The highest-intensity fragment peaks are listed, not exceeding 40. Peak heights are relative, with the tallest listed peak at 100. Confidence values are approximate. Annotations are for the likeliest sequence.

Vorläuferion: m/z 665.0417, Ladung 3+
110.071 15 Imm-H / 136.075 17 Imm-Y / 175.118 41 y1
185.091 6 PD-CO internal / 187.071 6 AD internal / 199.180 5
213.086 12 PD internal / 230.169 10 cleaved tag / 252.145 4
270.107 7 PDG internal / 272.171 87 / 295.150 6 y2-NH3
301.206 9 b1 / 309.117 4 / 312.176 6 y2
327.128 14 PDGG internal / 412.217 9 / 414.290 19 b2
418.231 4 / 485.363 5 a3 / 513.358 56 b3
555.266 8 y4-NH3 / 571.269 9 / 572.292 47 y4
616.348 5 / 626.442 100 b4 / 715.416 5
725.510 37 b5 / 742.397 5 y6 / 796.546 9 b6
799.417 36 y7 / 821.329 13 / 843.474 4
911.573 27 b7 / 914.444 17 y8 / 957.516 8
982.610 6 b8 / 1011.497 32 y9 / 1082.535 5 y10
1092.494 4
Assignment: [+229.1629]-ALVLVADAPDGGIPYHR 0.99
PTMs: a TMT 6/10/11-plex tag on the N-terminus
Formula: C88[13C]4H146N23[15N]O25
Intensity explained: 77%
Cleavages seen: 14 of 16
Measured neutral mass: 1992.103 Da

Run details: Biological source: Nematostella vectensis. Recorded for this sample: material: decellularized mesoglea (extracellular matrix). The peptides result from digestion with trypsin. MS instrument: Q Exactive.